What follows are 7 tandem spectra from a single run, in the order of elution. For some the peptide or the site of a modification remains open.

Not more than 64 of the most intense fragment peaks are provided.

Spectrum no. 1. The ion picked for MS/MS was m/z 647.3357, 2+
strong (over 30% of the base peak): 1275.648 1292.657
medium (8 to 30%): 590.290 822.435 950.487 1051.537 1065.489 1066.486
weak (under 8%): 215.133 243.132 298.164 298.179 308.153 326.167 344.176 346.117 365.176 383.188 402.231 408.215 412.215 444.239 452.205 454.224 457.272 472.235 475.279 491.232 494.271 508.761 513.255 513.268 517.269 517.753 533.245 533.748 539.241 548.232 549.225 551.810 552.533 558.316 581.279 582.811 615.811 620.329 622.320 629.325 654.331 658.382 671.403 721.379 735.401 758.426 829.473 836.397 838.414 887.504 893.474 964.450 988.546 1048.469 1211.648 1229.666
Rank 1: IITEDTKNAMR via the M+2 peak
Posterior probability: 0.55
Other contenders: -
Precursor neutral mass: 1292.657 Da (M+2 peak)
Labelled peaks:
m/z 1066.486: y9 iso1
m/z 1065.489: y9
m/z 533.748: y9 2+ iso1
m/z 964.450: y8
m/z 1048.469: y9-NH3
m/z 491.232: y4
m/z 457.272: b4
m/z 533.245: y9 2+
m/z 581.279: y10-NH3 2+

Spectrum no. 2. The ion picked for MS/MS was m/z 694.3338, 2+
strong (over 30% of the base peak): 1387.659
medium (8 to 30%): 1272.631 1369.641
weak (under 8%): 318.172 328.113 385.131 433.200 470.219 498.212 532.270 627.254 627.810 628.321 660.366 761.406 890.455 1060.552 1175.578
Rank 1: DPDGIETKVDGNK
Posterior probability: 0.99
Other contenders: -
Calculated mass: 1386.6627 Da; Matched intensity: 94%; Cleavages seen: 10 of 12; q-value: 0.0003; Precursor neutral mass: 1386.653 Da; Cleavage: one end was not made by the enzyme
Labelled peaks:
m/z 1387.659: prec
m/z 1272.631: y12
m/z 890.455: y8
m/z 385.131: b4
m/z 1060.552: y10
m/z 470.219: a5
m/z 1175.578: y11
m/z 498.212: b5
m/z 532.270: y5
m/z 761.406: y7
m/z 627.254: b6
m/z 433.200: y4
m/z 318.172: y3
m/z 328.113: b3
m/z 660.366: y6
m/z 627.810: y12-H2O 2+

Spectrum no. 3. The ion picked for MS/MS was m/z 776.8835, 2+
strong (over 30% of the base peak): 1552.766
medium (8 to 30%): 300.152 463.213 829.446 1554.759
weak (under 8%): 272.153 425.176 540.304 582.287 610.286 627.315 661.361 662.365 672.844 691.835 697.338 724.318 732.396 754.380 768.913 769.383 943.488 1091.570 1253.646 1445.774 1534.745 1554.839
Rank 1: [Carbamidomethyl]-LEYFNPAGSVKDR
Posterior probability: 0.85
Other contenders: -
Calculated mass: 1551.7682 Da; Matched intensity: 76%; Cleavages seen: 7 of 12; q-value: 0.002; Precursor neutral mass: 1551.752 Da
Labelled peaks:
m/z 1552.766: prec
m/z 829.446: y8
m/z 463.213: b3
m/z 300.152: b2
m/z 943.488: y9
m/z 627.315: y11 2+
m/z 582.287: a4
m/z 610.286: b4
m/z 724.318: b5
m/z 691.835: y12 2+
m/z 661.361: y6
m/z 732.396: y7
m/z 425.176: int(YFN)

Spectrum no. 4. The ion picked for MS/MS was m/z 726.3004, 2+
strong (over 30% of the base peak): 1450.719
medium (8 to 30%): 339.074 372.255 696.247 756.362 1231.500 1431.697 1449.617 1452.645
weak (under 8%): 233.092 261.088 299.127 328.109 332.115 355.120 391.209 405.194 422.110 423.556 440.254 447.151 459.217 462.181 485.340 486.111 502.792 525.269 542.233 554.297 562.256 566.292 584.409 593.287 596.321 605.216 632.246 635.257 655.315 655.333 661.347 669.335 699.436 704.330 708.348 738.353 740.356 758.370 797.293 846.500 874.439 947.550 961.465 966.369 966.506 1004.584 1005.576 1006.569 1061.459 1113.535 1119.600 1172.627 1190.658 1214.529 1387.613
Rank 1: AFEHGITPIM[Oxidation]C[Carbamidomethyl]C[Carbamidomethyl]
Posterior probability: 0.70
Other contenders: -
Precursor neutral mass: 1450.586 Da
Labelled peaks:
m/z 756.362: b7
m/z 696.247: y5
m/z 339.074: y2
m/z 486.111: y3
m/z 1113.535: b10
m/z 655.315: b6
m/z 966.506: b9
m/z 797.293: y6
m/z 542.233: b5
m/z 738.353: b7-H2O
m/z 632.246: y5-CH4SO

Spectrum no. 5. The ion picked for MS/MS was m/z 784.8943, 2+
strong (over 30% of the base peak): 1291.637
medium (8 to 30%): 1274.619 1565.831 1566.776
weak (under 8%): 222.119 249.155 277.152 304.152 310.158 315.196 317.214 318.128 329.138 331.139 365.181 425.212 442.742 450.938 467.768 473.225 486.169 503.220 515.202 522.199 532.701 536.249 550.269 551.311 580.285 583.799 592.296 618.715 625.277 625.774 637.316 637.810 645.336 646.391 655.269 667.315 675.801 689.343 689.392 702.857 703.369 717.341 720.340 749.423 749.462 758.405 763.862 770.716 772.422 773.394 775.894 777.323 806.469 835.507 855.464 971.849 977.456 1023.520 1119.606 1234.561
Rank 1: YLPNGGC[Carbamidomethyl]GVVSFGLK via the M+1 peak
Posterior probability: 0.99
Other contenders: -
Calculated mass: 1566.7864 Da; Matched intensity: 58%; Cleavages seen: 6 of 14; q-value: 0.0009; Precursor neutral mass: 1567.774 Da (M+1 peak)
Labelled peaks:
m/z 1291.637: y13
m/z 1274.619: y13-NH3
m/z 702.857: y14 2+
m/z 637.810: y13-NH3 2+
m/z 806.469: y8
m/z 249.155: a2
m/z 551.311: y5
m/z 1234.561: b12-NH3
m/z 277.152: b2
m/z 317.214: y3
m/z 1023.520: y10
m/z 637.316: y13-H2O 2+
m/z 486.169: int(PNGGC[Carbamidomethyl])

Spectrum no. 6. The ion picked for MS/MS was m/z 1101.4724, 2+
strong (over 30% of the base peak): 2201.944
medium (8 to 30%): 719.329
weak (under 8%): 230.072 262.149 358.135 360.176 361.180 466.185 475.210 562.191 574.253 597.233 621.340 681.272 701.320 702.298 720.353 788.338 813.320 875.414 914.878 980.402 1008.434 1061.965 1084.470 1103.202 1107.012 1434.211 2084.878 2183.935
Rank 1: QSYSMVDDTHYGVPFDNGAV
Posterior probability: 0.90
Other contenders: -
Calculated mass: 2200.9371 Da; Matched intensity: 23%; Cleavages seen: 6 of 19; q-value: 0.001; Precursor neutral mass: 2200.930 Da; Cleavage: one end was not made by the enzyme
Labelled peaks:
m/z 719.329: y7
m/z 2084.878: b19
m/z 701.320: y7-H2O
m/z 475.210: y5
m/z 466.185: b4
m/z 875.414: y9
m/z 597.233: b5
m/z 702.298: y7-NH3

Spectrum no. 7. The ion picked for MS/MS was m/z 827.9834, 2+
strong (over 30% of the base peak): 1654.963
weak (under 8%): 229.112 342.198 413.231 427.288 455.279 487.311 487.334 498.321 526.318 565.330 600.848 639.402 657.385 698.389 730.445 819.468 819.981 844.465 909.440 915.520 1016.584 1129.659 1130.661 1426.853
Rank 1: DIILALTGNKD[Methyl]NLLK
Posterior probability: 0.75
Other contenders: DIILALTGNK[Methyl]DNLLK (prob. 0.10)
Precursor neutral mass: 1653.952 Da
Labelled peaks for the leading candidate:
m/z 1654.963: prec
m/z 526.318: b5
m/z 657.385: y12 2+
m/z 915.520: y8
m/z 342.198: b3
m/z 455.279: b4
m/z 565.330: y10 2+
m/z 819.468: prec-NH3 2+
m/z 1426.853: y13
m/z 639.402: b6
m/z 229.112: b2
m/z 1016.584: y9
m/z 427.288: a4
m/z 600.848: y11 2+
m/z 1130.661: y10 iso1
m/z 698.389: b13 2+
m/z 1129.659: y10
m/z 487.311: y4

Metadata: Enzyme used for proteolysis: trypsin.